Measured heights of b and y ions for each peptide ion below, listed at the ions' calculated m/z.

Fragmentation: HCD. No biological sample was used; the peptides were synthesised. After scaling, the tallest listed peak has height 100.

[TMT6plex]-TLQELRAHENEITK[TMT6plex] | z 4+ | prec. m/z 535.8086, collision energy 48
239.165 2 y2^2+
331.218 28 b1
376.276 61 y1
393.566 3 b8^3+
436.580 4 b9^3+
444.302 22 b2
474.595 6 b10^3+
477.323 100 y2
485.798 42 b6^2+
521.316 15 b7^2+
572.361 16 b3
589.846 40 b8^2+
654.367 11 b9^2+
701.403 19 b4
711.389 10 b10^2+
719.450 3 y4
775.910 2 b11^2+
814.487 5 b5
1041.625 1 b7

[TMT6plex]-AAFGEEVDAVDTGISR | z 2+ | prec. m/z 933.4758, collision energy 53
175.119 48 y1
262.151 12 y2
301.207 100 b1
372.244 45 b2
375.235 1 y3
432.257 6 y4
519.313 14 b3
533.304 18 y5
576.334 14 b4
705.377 17 b5
818.437 2 y8
834.419 11 b6
1048.515 4 b8

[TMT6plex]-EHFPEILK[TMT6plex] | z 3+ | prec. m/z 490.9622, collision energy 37
248.639 11 b2^2+
322.174 13 b3^2+
359.213 31 b1
370.700 5 b4^2+
376.276 50 y1
414.773 7 y5^2+
435.221 21 b5^2+
489.360 69 y2
491.763 1 b6^2+
496.272 100 b2
602.444 42 y3
643.340 49 b3
731.486 23 y4
828.539 17 y5
869.435 7 b5

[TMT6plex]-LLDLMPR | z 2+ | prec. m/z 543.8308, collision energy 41
175.119 20 y1
272.172 22 y2
343.254 21 b1
403.212 5 y3
456.338 11 b2
516.296 74 y4
571.365 100 b3
631.323 6 y5
684.449 36 b4
744.407 9 y6
815.490 11 b5

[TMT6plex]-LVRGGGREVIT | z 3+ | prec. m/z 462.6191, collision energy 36
120.066 100 y1
233.150 29 y2
299.716 86 b3^2+
343.254 57 b1
522.301 14 y10^2+
527.820 29 b8^2+
577.354 36 b9^2+
731.405 7 y7
788.426 64 y8

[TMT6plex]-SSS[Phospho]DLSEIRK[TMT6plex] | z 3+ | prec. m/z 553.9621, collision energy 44
266.692 5 y2^2+
317.202 28 b1
323.234 100 y3^2+
376.276 86 y1
387.755 6 y4^2+
404.234 12 b2
431.271 8 y5^2+
487.813 89 y6^2+
532.377 3 y2
545.327 6 y7^2+
645.461 3 y3
686.260 10 b4
861.536 4 y5

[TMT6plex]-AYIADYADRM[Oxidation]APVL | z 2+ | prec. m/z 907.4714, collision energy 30
231.170 5 y2
301.207 76 b1
328.223 38 y3
399.260 6 y4
464.271 69 b2
577.355 50 b3
634.827 30 b9^2+
648.392 24 b4
702.397 26 y6
708.345 8 b10^2+
743.864 16 b11^2+
763.419 100 b5
792.390 6 b12^2+
817.424 3 y7
841.924 25 b13^2+
888.461 4 y8
926.482 12 b6
997.519 9 b7
1051.524 23 y9
1112.546 31 b8
1166.551 5 y10
1237.588 11 y11
1268.647 2 b9
1350.672 6 y12
1486.720 2 b11
1513.736 6 y13

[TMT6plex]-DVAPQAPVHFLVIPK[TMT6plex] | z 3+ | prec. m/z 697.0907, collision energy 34
345.197 3 b1
376.276 9 y1
444.266 3 b2
473.328 100 y2
515.303 18 b3
541.850 9 y7^2+
572.819 58 b9^2+
586.413 25 y3
639.910 3 y9^2+
646.353 42 b10^2+
685.481 23 y4
702.896 40 b11^2+
740.414 9 b5
752.430 26 b12^2+
787.985 2 y12^2+
798.565 19 y5
808.972 8 b13^2+
811.451 23 b6
908.504 2 b7
945.633 12 y6
1007.572 19 b8
1082.692 2 y7

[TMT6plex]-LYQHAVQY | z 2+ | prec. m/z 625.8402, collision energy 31
182.081 3 y1
310.140 9 y2
343.254 4 b1
386.221 98 b4^2+
409.208 2 y3
421.740 100 b5^2+
471.274 30 b6^2+
506.318 9 b2
535.303 18 b7^2+
634.376 69 b3
771.435 24 b4
842.472 30 b5
941.541 16 b6

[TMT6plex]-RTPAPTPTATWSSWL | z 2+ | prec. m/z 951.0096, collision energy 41
132.102 3 y1
318.181 30 y2
386.271 49 b1
475.785 8 b7^2+
487.319 15 b2
526.309 99 b8^2+
561.827 98 b9^2+
612.351 100 b10^2+
655.409 44 b4
705.391 25 b11^2+
748.907 26 b12^2+
752.462 6 b5
853.509 43 b6
1051.610 16 b8
1122.647 14 b9
1223.695 22 b10

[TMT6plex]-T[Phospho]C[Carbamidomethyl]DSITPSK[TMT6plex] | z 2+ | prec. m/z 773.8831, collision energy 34
376.276 25 y1
411.184 21 b1
463.308 5 y2
560.361 100 y3
571.215 3 b2
661.408 47 y4
686.242 24 b3
773.274 3 b4
861.524 35 y6
886.358 2 b5
976.551 5 y7
987.406 2 b6
1136.582 12 y8